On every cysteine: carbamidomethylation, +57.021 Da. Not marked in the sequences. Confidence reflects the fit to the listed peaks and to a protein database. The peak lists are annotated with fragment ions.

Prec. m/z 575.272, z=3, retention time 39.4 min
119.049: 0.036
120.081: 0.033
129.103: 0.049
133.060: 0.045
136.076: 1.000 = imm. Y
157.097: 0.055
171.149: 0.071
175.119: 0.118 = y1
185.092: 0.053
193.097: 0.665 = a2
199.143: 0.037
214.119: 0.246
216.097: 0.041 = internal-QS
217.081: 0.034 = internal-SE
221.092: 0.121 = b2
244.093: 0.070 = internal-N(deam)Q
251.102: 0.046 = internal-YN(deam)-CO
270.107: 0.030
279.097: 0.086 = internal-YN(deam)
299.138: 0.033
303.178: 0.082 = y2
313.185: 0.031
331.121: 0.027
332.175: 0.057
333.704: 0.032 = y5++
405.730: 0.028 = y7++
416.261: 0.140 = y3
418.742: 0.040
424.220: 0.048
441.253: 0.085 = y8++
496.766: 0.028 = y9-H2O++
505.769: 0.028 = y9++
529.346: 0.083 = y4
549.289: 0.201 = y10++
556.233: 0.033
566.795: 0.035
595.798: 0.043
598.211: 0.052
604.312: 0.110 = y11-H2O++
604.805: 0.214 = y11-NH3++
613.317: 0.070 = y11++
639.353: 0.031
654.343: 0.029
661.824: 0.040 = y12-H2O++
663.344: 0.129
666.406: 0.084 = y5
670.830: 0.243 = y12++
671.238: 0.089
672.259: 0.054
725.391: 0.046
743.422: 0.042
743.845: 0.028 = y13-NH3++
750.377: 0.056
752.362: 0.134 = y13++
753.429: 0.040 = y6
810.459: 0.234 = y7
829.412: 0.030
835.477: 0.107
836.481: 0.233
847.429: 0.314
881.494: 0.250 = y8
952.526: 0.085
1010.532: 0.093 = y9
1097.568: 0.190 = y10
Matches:
1. GYYN(deam)QSEAGSHIIQR | probable
Modified residues: deamidation on N4
Theoretical neutral mass: 1722.7962 Da
Bonds covered: 13 of 14
Observed mass: 1722.794 Da

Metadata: The sample was prepared from Homo sapiens. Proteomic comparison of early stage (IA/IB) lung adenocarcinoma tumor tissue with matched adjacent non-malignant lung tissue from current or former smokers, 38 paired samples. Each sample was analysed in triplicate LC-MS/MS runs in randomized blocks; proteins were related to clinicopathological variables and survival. Sample conditions: material: lung tissue; clinical group: lung adenocarcinoma tumor; method: nanoLC-MS/MS, Q Exactive Plus, data-dependent, label-free. Peptide fragmentation: HCD.